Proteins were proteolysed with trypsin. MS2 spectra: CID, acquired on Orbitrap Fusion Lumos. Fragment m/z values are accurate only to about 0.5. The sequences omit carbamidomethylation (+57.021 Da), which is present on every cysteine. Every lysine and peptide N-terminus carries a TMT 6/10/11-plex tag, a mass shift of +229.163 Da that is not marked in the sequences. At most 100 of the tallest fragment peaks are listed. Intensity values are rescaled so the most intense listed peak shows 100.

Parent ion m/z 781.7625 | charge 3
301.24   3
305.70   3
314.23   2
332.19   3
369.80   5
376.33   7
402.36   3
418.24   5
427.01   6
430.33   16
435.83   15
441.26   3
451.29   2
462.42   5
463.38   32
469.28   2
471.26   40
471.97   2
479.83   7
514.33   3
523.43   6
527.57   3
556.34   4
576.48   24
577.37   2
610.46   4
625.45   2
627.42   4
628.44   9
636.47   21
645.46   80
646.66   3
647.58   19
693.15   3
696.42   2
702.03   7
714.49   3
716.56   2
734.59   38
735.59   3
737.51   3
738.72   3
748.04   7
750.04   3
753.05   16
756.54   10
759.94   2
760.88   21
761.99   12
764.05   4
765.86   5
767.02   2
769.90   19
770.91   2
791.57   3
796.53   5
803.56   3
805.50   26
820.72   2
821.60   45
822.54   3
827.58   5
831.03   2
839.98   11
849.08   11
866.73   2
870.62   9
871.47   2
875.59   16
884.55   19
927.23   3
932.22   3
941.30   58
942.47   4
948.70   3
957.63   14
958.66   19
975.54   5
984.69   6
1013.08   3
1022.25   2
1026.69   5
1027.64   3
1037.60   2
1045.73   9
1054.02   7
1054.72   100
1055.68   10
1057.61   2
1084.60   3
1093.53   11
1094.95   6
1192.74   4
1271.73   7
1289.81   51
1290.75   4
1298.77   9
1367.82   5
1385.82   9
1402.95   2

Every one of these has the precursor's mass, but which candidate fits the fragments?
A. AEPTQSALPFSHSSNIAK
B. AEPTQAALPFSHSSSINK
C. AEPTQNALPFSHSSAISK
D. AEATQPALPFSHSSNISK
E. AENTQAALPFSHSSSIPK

Selected: C, AEPTQNALPFSHSSAISK.

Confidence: very high
Interpreted peaks:
301.24,b1
376.33,y1
402.36,a2
430.33,b2
435.83,b6++
463.38,y2
471.26,b7++
576.48,y3
577.37,y3 iso1
610.46,b4-H2O
628.44,b4
636.47,y10-H2O++
645.46,y10++
647.58,y4
702.03,y11++
716.56,y5-H2O
734.59,y5
735.59,y5 iso1
737.51,y12++
753.05,b12-H2O++
756.54,b5
803.56,y6-H2O
805.50,b13++
821.60,y6
822.54,y6 iso1
839.98,b14-H2O++
849.08,b14++
870.62,b6
871.47,b6 iso1
875.59,b15-H2O++
884.55,b15++
941.30,b16++
957.63,y16++
958.66,y7
984.69,b17++
1022.25,y17++
1037.60,b8-NH3
1045.73,y8
1054.72,b8
1055.68,b8 iso1
1192.74,y9
1289.81,y10
1290.75,y10 iso1
1298.77,b10
1367.82,b11-H2O
1385.82,b11
1402.95,y11